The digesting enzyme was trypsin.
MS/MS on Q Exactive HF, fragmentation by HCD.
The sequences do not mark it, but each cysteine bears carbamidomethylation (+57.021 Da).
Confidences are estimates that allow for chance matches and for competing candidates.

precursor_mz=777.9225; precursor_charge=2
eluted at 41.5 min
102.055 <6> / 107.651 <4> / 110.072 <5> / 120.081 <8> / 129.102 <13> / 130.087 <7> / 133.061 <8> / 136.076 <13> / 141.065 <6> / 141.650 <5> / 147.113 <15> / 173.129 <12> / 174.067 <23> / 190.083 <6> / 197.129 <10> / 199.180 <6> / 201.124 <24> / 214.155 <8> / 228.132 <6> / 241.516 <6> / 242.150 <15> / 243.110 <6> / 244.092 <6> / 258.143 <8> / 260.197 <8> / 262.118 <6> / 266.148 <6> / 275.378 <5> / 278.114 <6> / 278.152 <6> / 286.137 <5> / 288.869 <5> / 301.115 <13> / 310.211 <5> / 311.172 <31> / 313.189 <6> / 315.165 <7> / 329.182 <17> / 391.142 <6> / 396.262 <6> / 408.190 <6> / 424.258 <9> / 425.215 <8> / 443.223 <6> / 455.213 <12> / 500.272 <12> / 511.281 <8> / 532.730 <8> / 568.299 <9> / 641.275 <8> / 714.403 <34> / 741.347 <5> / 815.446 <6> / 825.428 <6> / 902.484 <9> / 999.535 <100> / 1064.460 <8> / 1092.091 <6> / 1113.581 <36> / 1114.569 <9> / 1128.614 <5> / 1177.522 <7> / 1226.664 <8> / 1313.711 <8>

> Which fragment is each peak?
{"y1": 147.113, "y2": 260.197, "y6": 714.403, "y7": 815.446, "y8": 902.484, "y9": 999.535, "y9++": 500.272, "y10": 1113.581, "y11": 1226.664, "b3": 242.150, "b4": 329.182, "y1-H2O": 129.102, "y1-NH3": 130.087, "b4-H2O": 311.172, "b5-H2O": 424.258, "a3": 214.155, "internal-IS-CO": 173.129, "internal-IS": 201.124, "internal-LN": 228.132, "internal-GIS": 258.143, "internal-PST": 286.137, "internal-SLN": 315.165, "internal-PEEV": 455.213, "internal-PEEVL": 568.299, "internal-PSTPEE": 641.275, "imm E": 102.055}

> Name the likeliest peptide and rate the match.
AGISLNPSTPEEVLK
Probability correct: 99%
Other candidates: nothing close

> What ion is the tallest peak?
The signal at m/z 999.535 corresponds to y9, namely the last 9 residues (PSTPEEVLK), charge 1+.

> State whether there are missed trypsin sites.
None.